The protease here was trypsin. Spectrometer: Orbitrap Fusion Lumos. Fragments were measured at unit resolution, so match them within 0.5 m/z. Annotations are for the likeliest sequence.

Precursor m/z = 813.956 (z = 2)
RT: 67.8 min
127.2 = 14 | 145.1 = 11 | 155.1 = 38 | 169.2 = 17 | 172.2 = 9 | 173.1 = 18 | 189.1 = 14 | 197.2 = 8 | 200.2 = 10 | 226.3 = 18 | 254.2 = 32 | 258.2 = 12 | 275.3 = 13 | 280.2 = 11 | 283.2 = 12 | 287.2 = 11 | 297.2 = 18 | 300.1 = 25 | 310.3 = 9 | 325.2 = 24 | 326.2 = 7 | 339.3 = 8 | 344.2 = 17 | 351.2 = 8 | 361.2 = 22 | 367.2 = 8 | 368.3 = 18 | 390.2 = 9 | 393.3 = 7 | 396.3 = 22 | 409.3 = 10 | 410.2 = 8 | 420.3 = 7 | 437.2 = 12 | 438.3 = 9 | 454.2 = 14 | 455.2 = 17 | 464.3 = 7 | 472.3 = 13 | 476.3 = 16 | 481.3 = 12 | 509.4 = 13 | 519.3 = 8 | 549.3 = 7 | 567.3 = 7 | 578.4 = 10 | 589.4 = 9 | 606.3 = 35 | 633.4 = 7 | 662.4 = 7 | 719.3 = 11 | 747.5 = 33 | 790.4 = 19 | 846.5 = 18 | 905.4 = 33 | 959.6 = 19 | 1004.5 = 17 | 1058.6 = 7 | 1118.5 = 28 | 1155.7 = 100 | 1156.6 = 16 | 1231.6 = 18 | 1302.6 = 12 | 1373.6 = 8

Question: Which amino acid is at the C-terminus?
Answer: Lysine, symbol K.

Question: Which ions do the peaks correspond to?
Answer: y4 = 476.3; y5 +I = 589.4; y7 +GT = 747.5; y8 +V = 846.5; y9 +L = 959.6; y10 +V = 1058.6; y11 +P = 1155.7; y11^2 = 578.4; b2 +TA = 173.1; b3 +N = 287.2; b4 +G = 344.2; b5 +Q = 472.3; y2-H2O = 258.2; y12-H2O^2 = 633.4; b2-H2O = 155.1; b5-H2O = 454.2; b5-NH3 = 455.2; a2 = 145.1; y11+i = 1156.6

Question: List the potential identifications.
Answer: TANGQPVLVGTISIEK (0.99)

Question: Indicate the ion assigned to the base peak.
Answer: Ion: y11. m/z: 1155.7. Corresponds to the last 11 residues (PVLVGTISIEK), charge 1+.